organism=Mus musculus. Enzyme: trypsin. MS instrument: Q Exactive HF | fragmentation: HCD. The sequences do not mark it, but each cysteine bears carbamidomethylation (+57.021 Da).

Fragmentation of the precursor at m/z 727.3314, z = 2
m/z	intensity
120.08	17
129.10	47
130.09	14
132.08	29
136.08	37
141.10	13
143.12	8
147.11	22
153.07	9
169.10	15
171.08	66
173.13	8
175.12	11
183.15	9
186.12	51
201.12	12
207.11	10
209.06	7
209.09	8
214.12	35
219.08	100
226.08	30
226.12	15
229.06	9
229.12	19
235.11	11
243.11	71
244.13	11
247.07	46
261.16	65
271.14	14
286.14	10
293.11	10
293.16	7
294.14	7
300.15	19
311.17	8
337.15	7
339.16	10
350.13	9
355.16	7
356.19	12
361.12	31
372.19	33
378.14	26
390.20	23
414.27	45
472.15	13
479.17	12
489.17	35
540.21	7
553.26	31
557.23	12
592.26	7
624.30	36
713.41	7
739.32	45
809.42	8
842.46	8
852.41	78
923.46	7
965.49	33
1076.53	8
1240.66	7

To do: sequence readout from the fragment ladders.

The precursor appears at m/z 727.3314 with charge 2+; its neutral mass is 1452.648 Da.

In the y series, reading runs from the C-terminus and begins at water plus a proton (19.018):
y1 147.11: +128.09 = K
y2 261.16: +114.05 = N
y3 390.20: +129.04 = E
y4 553.26: +163.06 = Y
y5 624.30: +71.04 = A
y6 739.32: +115.02 = D
y7 852.41: +113.09 = L/I
y8 965.49: +113.08 = L/I
MH+ exceeds the last y ion by 488.17, corresponding to a stretch that the mass alone does not identify

From the N-terminus, the b series, with one proton (1.007) as its origin:
b2 247.07: +246.06 = possibly D + M
b3 361.12: +114.05 = N
b4 489.17: +128.05 = Q

These steps get as far as (246.06 Da)NQLLDAYENK, leaving the gaps open. Leu and Ile weigh the same, so both are written L.

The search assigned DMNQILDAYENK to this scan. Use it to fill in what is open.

246.06 = DM (calculated 246.067)
Its calculated mass is 1452.655 Da, and the precursor gives 1452.648.

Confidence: 99%
Labelled peaks: 147.11: y1, 261.16: y2, 390.20: y3, 553.26: y4, 624.30: y5, 739.32: y6, 852.41: y7, 965.49: y8, 247.07: b2, 361.12: b3, 489.17: b4, 129.10: y1-H2O, 130.09: y1-NH3, 244.13: y2-NH3, 372.19: y3-H2O, 1076.53: y9-NH3, 229.06: b2-H2O, 472.15: b4-NH3, 219.08: a2, 201.12: int. LD-CO, 207.11: int. AY-CO, 229.12: int. LD, 235.11: int. AY, 243.11: int. NQ, 293.11: int. YE, 300.15: int. LDA, 350.13: int. DAY, 356.19: int. NQI, 479.17: int. DAYE, 136.08: Imm-Y